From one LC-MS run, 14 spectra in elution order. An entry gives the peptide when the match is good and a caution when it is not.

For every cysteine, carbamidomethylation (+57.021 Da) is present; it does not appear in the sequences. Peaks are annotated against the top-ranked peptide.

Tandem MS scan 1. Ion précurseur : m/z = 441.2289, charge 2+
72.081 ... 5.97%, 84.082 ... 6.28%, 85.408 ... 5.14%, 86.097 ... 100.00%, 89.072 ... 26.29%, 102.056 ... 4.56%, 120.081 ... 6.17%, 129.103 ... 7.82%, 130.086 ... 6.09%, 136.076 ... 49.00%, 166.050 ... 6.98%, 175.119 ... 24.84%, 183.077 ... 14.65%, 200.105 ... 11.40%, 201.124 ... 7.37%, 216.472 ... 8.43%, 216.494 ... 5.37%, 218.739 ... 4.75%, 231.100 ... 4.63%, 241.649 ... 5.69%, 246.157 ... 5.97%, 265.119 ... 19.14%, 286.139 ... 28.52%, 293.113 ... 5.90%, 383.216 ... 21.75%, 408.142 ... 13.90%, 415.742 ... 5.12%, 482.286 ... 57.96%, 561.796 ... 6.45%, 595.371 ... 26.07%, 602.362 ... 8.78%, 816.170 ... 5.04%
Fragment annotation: -
Match: no peptide assigned

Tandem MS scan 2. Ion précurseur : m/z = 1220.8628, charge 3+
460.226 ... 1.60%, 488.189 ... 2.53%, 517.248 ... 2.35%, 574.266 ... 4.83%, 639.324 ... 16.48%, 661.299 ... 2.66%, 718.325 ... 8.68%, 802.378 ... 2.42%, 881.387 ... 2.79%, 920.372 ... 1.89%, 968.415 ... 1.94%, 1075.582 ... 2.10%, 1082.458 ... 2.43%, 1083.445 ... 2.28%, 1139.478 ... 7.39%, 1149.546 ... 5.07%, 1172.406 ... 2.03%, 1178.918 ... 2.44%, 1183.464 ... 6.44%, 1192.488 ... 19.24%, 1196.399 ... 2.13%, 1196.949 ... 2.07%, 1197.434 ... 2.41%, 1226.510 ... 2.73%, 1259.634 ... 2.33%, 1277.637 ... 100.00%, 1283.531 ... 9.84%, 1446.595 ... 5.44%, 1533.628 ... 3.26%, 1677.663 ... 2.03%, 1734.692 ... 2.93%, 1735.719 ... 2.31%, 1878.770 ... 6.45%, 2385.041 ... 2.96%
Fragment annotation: -
Match: unassigned

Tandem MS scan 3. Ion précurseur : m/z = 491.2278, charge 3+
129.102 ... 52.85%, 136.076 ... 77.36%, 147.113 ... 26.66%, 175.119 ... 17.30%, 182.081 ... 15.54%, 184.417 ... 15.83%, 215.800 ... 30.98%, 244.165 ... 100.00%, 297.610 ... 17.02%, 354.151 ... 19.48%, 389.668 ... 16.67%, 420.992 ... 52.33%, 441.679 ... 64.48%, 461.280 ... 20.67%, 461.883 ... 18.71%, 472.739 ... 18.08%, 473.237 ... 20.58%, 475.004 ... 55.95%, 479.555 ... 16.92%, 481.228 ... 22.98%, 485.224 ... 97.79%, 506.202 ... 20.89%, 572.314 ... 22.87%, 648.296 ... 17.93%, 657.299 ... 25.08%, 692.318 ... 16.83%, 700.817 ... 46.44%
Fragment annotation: -
Match: unassigned

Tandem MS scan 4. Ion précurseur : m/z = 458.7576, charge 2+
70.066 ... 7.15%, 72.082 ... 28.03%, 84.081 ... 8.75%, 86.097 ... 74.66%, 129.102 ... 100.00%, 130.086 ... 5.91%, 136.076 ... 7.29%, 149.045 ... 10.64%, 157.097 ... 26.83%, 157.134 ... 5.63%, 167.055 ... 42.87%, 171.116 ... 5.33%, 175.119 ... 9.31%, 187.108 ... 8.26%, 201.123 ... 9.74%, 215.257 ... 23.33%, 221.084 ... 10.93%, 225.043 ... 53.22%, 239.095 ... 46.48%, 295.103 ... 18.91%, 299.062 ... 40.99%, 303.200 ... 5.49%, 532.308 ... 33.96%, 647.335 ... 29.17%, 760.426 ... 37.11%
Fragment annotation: V immonium = 72.08, K-NH3 immonium = 84.08, L/I immonium = 86.10, a2 = 129.10, y1-NH3 = 130.09, b2 = 157.10, y3 = 303.20, y5 = 532.31, y6 = 647.34, y7 = 760.43
Match: GVLDTQGVK (high, 85%)
Modifications: none; Bonds covered: 4 of 8

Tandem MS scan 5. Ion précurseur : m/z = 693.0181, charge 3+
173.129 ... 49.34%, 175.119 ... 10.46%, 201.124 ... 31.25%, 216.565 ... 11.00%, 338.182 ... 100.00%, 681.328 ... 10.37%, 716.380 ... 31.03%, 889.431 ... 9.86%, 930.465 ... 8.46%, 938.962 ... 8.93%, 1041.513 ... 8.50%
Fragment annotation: a2 = 173.13, y1 = 175.12, b2 = 201.12, y6 = 716.38, y15++ = 889.43, y16++ = 938.96, y9 = 1041.51
Match: TVVDKYQTTSHTPEALMR (high, 90%)
Modifications: none; Bonds covered: 5 of 17

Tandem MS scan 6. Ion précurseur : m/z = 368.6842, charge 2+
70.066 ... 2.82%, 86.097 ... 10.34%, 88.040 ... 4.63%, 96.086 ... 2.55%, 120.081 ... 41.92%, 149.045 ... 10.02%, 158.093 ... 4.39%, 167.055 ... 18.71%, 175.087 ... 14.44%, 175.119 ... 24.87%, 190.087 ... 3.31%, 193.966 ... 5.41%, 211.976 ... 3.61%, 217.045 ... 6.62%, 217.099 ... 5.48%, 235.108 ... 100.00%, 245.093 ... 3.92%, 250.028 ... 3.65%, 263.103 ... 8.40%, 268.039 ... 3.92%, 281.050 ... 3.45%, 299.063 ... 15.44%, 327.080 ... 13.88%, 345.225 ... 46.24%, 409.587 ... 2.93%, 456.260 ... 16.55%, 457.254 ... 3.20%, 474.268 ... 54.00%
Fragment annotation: -
Match: unassigned

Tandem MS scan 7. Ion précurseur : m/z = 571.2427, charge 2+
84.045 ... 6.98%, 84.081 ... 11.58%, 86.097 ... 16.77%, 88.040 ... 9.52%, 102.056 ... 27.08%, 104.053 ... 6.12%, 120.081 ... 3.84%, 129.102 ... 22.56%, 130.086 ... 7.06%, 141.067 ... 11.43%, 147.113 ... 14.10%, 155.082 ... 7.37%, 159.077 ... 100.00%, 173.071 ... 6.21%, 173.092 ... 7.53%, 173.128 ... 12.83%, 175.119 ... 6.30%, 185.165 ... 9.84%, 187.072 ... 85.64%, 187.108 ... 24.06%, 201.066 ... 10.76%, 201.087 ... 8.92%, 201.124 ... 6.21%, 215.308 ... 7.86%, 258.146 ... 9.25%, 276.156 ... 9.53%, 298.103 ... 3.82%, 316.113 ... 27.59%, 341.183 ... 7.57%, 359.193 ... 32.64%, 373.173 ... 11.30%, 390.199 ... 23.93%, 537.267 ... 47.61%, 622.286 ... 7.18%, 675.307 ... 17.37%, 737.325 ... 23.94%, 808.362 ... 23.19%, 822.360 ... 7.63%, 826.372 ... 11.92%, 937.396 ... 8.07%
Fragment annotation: -
Match: none found

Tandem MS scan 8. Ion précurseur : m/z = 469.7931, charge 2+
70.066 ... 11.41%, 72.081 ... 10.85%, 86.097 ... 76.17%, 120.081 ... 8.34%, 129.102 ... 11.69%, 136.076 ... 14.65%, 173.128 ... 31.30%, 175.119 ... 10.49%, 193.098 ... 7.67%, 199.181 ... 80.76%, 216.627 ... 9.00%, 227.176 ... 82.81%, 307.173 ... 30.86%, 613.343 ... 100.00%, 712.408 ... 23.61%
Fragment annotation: P immonium = 70.07, V immonium = 72.08, L/I immonium = 86.10, y1 = 175.12, a2 = 199.18, b2 = 227.18, y5++ = 307.17, y5 = 613.34, y6 = 712.41
Match: IIVPLNNR (moderate, 70%)

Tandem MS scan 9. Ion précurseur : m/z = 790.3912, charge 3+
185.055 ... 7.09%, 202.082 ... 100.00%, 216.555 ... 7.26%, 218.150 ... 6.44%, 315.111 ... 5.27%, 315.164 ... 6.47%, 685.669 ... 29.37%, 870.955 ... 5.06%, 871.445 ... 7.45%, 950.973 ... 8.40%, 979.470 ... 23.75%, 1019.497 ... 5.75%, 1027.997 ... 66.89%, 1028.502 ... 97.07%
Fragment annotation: b2-NH3 = 185.06, b2 = 202.08, b3 = 315.16, y19+++ = 685.67, y17++ = 950.97, y18++ = 979.47, y19-NH3++ = 1019.50, y19++ = 1028.00, y19++ isotope = 1028.50
Match: NSIPGGPSGEDHLYFTPRPATR (low, 60%)

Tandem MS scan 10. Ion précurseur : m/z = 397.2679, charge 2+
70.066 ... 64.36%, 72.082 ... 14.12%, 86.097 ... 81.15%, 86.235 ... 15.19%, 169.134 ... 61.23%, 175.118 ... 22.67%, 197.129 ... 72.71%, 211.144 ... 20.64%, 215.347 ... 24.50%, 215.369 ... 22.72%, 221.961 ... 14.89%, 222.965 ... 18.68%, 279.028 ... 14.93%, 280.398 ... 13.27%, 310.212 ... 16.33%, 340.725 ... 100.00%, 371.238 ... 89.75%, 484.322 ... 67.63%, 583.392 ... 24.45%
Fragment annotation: P immonium = 70.07, V immonium = 72.08, L/I immonium = 86.10, int PV-CO = 169.13, y1 = 175.12, int PV = 197.13, b2 = 211.14, b3 = 310.21, y6++ = 340.73, y3 = 371.24, y4 = 484.32, y5 = 583.39
Match: LPVIPVR (low, 45%) / LPVLPVR (low, 45%)
Mass alone cannot separate the I and L versions.

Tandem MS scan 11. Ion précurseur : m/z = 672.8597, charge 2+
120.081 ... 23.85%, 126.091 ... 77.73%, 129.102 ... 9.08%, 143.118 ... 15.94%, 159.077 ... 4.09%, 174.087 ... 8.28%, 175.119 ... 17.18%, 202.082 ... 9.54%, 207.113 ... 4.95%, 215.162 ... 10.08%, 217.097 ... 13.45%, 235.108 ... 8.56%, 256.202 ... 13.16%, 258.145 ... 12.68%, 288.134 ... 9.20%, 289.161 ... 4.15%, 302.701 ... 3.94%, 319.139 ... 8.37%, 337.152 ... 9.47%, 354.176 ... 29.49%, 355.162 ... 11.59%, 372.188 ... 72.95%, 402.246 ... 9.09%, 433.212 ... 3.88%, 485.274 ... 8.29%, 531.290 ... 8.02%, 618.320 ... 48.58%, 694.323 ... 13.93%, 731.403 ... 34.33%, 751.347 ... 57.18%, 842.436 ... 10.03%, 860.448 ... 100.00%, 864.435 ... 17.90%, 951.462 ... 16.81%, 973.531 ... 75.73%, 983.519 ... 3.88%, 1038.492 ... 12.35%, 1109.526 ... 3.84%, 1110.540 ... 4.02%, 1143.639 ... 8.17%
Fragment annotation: y1 = 175.12, b2 = 258.15, b3-H2O = 354.18, b3-NH3 = 355.16, b3 = 372.19, b4 = 485.27, y7-H2O = 842.44, y7 = 860.45, y8 = 973.53
Match: KENIDVDKLDR (low, 55%)

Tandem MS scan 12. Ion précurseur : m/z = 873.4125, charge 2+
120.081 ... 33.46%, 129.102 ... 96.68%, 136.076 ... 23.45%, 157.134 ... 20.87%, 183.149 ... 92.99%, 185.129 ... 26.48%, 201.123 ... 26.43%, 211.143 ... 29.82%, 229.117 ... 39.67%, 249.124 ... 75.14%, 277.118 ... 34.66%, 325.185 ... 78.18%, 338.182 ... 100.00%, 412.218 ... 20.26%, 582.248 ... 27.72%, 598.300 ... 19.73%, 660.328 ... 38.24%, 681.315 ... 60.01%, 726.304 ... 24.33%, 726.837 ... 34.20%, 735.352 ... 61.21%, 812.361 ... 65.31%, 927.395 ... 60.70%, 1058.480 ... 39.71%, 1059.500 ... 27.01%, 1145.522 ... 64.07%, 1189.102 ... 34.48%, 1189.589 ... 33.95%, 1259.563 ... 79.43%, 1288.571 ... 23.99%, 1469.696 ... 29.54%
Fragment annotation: F immonium = 120.08, y1-H2O = 129.10, a2 = 249.12, b2 = 277.12, int PLN = 325.19, int PLNS = 412.22, int PLNSW = 598.30, y6 = 660.33, y13-NH3++ = 726.84, y13++ = 735.35, y9 = 1058.48, y10 = 1145.52, y11 = 1259.56, y13 = 1469.70
Match: FEPLNSWPDNGNLDK (high, 90%)
Modifications: none; Bonds covered: 5 of 14

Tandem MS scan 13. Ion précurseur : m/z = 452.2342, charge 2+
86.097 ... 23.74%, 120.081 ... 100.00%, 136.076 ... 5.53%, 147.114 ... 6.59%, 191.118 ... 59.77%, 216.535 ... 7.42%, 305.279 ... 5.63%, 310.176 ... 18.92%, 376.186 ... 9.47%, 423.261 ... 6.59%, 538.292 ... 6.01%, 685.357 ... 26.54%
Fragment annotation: L/I immonium = 86.10, F immonium = 120.08, Y immonium = 136.08, y1 = 147.11, a2 = 191.12, y2 = 310.18, int FDL = 376.19, y3 = 423.26, y4 = 538.29, y5 = 685.36
Match: AFFDLYK (high, 95%)
Modifications: none; Bonds covered: 5 of 6

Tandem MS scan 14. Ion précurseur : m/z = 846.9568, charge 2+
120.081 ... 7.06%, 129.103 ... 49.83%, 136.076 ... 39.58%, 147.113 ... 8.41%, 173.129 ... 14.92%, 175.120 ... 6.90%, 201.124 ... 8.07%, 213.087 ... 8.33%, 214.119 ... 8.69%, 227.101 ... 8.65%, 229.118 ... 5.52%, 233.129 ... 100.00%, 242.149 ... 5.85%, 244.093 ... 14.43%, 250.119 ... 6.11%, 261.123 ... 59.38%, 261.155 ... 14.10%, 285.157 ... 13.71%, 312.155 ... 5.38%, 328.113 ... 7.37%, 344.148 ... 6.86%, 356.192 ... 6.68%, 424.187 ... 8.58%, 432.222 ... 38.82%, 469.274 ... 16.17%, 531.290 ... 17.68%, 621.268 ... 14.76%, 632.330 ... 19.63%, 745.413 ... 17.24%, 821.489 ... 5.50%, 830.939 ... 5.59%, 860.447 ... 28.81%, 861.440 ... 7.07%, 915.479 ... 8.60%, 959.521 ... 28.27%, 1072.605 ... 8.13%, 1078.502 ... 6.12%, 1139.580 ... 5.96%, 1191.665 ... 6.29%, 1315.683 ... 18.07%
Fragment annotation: -
Match: no reliable match

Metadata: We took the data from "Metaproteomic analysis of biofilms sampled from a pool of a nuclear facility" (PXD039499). Bead-beating extraction, short SDS-PAGE band, reduction and alkylation, trypsin digestion; nanoLC on C18, 60 min gradient, Q Exactive HF data-dependent top20. Conditions of this sample: organism: biofilm bacterial community (Sphingomonas, Caulobacter, Acidovorax); material: biofilm scraped from pool wall; setting: storage pool for radioactive materials in a nuclear facility. The proteins were cleaved with trypsin. Data were collected on Q Exactive HF.